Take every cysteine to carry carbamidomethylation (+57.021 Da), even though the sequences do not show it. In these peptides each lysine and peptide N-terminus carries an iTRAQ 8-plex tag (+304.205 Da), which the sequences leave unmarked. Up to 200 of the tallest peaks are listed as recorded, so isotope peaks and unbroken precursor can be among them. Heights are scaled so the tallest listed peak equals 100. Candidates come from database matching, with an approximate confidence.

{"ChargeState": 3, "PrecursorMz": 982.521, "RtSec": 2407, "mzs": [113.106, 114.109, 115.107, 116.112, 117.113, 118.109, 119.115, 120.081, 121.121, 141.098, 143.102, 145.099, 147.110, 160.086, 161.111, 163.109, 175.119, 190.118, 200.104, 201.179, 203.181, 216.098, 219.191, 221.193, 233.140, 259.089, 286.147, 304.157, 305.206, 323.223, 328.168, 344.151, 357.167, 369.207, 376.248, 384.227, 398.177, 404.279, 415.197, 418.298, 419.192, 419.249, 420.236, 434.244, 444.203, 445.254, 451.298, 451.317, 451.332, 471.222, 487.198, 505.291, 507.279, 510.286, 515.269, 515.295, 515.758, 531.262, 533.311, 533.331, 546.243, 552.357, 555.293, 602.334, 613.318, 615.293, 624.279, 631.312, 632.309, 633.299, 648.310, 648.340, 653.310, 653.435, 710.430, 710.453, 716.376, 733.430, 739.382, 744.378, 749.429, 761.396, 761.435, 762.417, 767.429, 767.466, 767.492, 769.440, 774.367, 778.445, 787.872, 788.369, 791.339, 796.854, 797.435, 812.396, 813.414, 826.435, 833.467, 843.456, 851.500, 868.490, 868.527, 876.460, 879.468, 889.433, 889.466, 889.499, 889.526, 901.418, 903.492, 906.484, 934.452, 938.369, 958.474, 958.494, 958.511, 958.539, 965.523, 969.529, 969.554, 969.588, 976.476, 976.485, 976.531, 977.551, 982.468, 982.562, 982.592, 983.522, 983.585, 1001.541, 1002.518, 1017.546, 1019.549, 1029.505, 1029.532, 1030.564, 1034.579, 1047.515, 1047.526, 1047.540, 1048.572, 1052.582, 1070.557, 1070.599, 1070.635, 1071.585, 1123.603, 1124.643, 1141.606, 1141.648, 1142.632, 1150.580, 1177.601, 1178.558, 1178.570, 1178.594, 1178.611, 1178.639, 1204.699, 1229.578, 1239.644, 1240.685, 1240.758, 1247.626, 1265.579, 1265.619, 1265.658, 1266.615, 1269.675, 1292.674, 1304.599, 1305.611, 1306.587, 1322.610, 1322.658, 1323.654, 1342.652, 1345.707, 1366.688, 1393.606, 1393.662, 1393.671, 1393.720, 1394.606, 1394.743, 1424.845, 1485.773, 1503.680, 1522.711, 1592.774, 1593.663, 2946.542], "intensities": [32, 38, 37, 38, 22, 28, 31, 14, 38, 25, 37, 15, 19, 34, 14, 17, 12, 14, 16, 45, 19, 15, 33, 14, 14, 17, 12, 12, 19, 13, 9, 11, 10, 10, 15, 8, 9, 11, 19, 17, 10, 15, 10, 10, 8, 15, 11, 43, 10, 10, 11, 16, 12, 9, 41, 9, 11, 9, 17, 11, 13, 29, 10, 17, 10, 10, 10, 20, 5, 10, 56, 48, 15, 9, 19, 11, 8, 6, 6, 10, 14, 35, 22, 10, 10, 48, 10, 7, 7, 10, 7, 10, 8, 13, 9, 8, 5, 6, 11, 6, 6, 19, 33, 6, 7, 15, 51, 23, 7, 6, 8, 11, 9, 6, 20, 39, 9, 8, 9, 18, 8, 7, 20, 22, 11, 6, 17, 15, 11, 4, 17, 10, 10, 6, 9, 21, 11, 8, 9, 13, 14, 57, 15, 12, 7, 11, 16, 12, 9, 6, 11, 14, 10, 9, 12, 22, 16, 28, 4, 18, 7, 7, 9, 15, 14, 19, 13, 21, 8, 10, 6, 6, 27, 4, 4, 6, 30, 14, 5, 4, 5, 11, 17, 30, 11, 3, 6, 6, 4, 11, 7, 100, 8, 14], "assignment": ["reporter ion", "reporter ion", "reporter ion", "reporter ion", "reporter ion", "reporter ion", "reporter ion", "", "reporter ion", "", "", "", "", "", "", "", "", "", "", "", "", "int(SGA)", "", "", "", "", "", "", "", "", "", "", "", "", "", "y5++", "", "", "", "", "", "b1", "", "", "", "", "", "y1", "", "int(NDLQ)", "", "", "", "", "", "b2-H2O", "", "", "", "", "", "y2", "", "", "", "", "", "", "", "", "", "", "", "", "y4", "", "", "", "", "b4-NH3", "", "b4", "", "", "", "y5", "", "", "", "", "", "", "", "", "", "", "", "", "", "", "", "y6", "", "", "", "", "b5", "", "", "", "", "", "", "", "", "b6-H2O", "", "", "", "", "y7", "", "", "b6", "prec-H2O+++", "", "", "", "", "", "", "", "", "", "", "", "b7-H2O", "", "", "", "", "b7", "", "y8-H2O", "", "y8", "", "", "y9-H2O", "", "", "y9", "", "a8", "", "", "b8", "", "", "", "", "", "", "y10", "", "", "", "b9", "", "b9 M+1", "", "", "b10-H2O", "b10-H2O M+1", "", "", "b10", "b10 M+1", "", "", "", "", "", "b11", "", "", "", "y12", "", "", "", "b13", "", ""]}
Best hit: NNDLQSAMSGAQAIVATTTGGTTK (confidence 0.99)
Mods: only the fixed ones | Formula: C108[13C]14H209N35[15N]2O44S | Theoretical neutral mass: 2944.5385 Da | Backbone bonds with an ion: 20 of 23 | Precursor neutral mass: 2944.541 Da | Residues whose order the peaks leave open: N2-L4, G21-T22

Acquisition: The sample was taken from Arachis hypogaea. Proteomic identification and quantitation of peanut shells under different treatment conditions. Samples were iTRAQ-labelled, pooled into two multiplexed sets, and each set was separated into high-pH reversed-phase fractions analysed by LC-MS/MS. Sample details: run type: fraction series; material: shell; extract: high-pH reversed-phase peptide fraction; itraq channels: mixed treatment conditions. The digestion used trypsin. The mass spectrometer was TripleTOF 5600.